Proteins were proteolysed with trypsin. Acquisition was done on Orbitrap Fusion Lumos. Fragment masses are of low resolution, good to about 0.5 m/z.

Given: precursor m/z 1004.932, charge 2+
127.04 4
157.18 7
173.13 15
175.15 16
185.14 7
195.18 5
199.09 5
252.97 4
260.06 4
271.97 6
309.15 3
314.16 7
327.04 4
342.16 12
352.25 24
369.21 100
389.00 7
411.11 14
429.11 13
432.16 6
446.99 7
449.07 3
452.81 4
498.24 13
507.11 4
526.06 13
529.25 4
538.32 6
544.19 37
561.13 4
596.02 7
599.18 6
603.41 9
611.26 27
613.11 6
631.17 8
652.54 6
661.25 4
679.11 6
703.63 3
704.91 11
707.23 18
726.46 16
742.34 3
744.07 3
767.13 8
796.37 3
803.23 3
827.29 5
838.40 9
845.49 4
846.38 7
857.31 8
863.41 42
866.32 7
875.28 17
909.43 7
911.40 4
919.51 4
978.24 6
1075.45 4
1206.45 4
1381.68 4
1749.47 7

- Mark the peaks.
  175.15 [y_1+]; 369.21 [y_3+]; 498.24 [y_4+]; 611.26 [y_5+]; 726.46 [y_6+]; 863.41 [y_7+]; 1075.45 [y_9+]; 538.32 [y_9++]; 1206.45 [y_10+]; 661.25 [y_11++]; 704.91 [y_12++]; 875.28 [y_15++]; 173.13 [b_2+]; 260.06 [b_3+]; 803.23 [b_8+]; 157.18 [y_1-H2O+]; 352.25 [y_3-NH3+]; 845.49 [y_7-H2O+]; 846.38 [y_7-NH3+]; 529.25 [y_9-H2O++]; 866.32 [y_15-H2O++]

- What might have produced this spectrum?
  TASPEDSDMPDHDLEPPR
Certainty: 99%

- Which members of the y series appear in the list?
  y1, y3, y4, y5, y6, y7, y9, y10, y11, y12 and y15.